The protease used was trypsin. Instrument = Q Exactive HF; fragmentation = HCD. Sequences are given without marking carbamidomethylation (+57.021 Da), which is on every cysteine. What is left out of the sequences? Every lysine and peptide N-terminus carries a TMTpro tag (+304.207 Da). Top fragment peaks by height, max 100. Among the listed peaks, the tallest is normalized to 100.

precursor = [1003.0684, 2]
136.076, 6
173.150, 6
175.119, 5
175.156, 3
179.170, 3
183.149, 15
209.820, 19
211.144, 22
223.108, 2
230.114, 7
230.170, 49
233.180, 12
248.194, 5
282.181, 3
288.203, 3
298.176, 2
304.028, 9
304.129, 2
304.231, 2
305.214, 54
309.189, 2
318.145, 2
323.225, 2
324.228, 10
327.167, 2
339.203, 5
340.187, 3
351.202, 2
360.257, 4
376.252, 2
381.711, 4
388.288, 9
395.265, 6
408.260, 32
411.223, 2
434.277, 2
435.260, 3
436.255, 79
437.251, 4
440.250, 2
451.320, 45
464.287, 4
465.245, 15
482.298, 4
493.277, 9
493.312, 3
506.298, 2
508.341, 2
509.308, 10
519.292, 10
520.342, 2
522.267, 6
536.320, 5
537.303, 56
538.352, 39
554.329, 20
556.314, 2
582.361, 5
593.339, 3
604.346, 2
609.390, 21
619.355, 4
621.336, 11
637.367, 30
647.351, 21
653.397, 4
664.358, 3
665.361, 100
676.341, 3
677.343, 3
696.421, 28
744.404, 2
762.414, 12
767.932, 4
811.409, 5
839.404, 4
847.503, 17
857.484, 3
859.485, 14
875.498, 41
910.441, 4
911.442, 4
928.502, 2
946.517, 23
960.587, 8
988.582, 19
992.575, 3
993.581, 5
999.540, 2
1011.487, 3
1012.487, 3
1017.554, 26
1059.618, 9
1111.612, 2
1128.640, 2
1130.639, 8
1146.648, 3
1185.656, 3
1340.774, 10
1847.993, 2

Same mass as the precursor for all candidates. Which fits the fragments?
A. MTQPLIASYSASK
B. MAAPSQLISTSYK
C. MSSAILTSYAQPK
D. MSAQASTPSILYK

A, sequence MTQPLIASYSASK. Series b and y, matched ions: 17 for A, 3 for B, 2 for C and 2 for D.

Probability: 0.99
Peak annotations: 136.076 [Imm-Y] | 183.149 [internal PL-CO] | 211.144 [internal PL] | 230.114 [internal TQ] | 305.214 [whole tag] | 324.228 [internal PLI] | 327.167 [internal TQP] | 339.203 [internal QPL] | 395.265 [internal PLIA] | 408.260 [a1] | 436.255 [b1] | 440.250 [internal TQPL] | 451.320 [y1] | 465.245 [y6-NH3++] | 482.298 [internal PLIAS] | 509.308 [a2] | 519.292 [b2-H2O] | 520.342 [y2-H2O] | 537.303 [b2] | 538.352 [y2] | 609.390 [y3] | 637.367 [a3] | 647.351 [b3-H2O] | 665.361 [b3] | 696.421 [y4] | 744.404 [b4-H2O] | 762.414 [b4] | 847.503 [a5] | 857.484 [b5-H2O] | 859.485 [y5] | 875.498 [b5] | 928.502 [y6-H2O] | 946.517 [y6] | 960.587 [a6] | 988.582 [b6] | 999.540 [y7-H2O] | 1017.554 [y7] | 1059.618 [b7] | 1128.640 [b8-H2O] | 1130.639 [y8] | 1146.648 [b8] | 1340.774 [y10]
Probably mixed in: CGPGYATPLEAMK (2+, m/z 1002.03): 522.267 [b2] | 582.361 [y2] | 653.397 [y3] | 676.341 [b4] | 839.404 [b5] | 910.441 [b6] | 992.575 [y6] | 1011.487 [b7]